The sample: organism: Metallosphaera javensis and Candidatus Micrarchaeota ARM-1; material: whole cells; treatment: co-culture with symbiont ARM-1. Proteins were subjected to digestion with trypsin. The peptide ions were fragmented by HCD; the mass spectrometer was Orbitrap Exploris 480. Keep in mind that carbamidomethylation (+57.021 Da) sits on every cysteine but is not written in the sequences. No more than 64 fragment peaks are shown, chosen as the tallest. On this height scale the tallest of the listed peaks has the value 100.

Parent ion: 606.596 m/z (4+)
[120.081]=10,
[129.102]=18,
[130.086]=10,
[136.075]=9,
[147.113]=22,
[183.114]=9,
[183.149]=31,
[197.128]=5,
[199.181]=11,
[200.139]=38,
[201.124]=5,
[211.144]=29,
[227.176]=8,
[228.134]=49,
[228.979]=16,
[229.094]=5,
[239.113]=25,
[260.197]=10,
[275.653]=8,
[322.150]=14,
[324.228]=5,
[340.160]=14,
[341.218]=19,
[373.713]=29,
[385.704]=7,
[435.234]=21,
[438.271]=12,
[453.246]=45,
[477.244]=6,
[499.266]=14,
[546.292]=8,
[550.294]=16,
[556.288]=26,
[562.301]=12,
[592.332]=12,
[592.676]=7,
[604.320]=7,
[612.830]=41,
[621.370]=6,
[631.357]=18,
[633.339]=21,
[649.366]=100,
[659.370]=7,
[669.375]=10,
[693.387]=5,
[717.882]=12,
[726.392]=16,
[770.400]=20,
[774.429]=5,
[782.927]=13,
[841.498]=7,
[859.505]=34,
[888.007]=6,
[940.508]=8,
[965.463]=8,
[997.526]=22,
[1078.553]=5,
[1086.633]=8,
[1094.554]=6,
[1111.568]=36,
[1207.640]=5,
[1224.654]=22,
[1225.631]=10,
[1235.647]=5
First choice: THTLPVPLLNILNGGLHAGNMLK, firm
Mods: none | Molecular formula: C109H183N31O29S | Monoisotopic mass: 2422.3519 Da | Order not fixed by the main ion series: T1-H2, G15-L16, G19-M21
Annotated peaks: 147.113 -> y(1) | 260.197 -> y(2) | 562.301 -> y(5) | 633.339 -> y(6) | 770.400 -> y(7) | 385.704 -> y(7)++ | 940.508 -> y(9) | 997.526 -> y(10) | 499.266 -> y(10)++ | 1111.568 -> y(11) | 556.288 -> y(11)++ | 1224.654 -> y(12) | 612.830 -> y(12)++ | 669.375 -> y(13)++ | 726.392 -> y(14)++ | 782.927 -> y(15)++ | 888.007 -> y(17)++ | 592.332 -> y(17)+++ | 239.113 -> b(2) | 340.160 -> b(3) | 453.246 -> b(4) | 550.294 -> b(5) | 275.653 -> b(5)++ | 649.366 -> b(6) | 373.713 -> b(7)++ | 859.505 -> b(8) | 1086.633 -> b(10) | 129.102 -> y(1)-H2O | 130.086 -> y(1)-NH3 | 604.320 -> y(12)-NH3++ | 717.882 -> y(14)-NH3++ | 774.429 -> y(15)-NH3++ | 322.150 -> b(3)-H2O | 435.234 -> b(4)-H2O | 631.357 -> b(6)-H2O | 841.498 -> b(8)-H2O | 621.370 -> a(6) | 183.149 -> LP-CO internal | 197.128 -> PV internal | 199.181 -> LL-CO internal | 200.139 -> LN-CO internal | 211.144 -> LP internal | 227.176 -> LL internal | 228.134 -> LN internal | 229.094 -> NGG internal | 324.228 -> PLL internal | 341.218 -> LLN internal | 438.271 -> PLLN internal